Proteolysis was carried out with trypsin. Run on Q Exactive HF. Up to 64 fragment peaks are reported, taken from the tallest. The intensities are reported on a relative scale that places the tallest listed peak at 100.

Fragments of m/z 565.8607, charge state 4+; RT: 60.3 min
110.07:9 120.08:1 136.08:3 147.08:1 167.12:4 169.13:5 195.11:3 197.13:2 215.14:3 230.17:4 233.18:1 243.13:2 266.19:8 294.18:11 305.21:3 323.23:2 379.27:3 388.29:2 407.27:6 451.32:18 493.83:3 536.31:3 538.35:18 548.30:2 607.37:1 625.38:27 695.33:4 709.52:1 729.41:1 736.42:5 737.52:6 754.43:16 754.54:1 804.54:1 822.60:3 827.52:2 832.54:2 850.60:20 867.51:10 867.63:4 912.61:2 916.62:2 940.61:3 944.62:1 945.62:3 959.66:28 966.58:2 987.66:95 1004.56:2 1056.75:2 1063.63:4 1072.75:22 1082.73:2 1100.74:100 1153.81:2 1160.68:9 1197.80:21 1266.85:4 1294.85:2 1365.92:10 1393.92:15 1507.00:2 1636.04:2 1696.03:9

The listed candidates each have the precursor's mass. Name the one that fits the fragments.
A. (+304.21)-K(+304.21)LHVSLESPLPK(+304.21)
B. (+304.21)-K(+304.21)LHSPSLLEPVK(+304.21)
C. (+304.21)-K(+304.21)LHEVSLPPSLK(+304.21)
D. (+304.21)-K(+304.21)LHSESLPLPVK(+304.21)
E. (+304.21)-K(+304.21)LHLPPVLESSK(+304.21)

Pick E, (+304.21)-K(+304.21)LHLPPVLESSK(+304.21).

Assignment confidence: 99%
Identified fragments: y1 +K(+304.21) = 451.32, y2 +S = 538.35, y3 +S = 625.38, y4 +E = 754.43, y5 +L = 867.51, y6 +V = 966.58, y7 +P = 1063.63, y8 +P = 1160.68, b1 +(+304.21)-K(+304.21) = 737.52, b2 +L = 850.60, b3 +H = 987.66, b4 +L = 1100.74, b5 +P = 1197.80, b6 +P = 1294.85, b7 +V = 1393.92, b8 +L = 1507.00, b9 +E = 1636.04, y3-H2O = 607.37, y4-H2O = 736.42, b4-H2O = 1082.73, a1 = 709.52, a2 = 822.60, a3 = 959.66, a4 = 1072.75, a6 = 1266.85, a7 = 1365.92, int PP-CO = 167.12, int PV-CO = 169.13, int PP = 195.11, int PV = 197.13, int LE-CO = 215.14, int LE = 243.13, int PPV = 294.18, int LPPV = 407.27, int PPVLE = 536.31, Imm-H = 110.07, intact tag = 305.21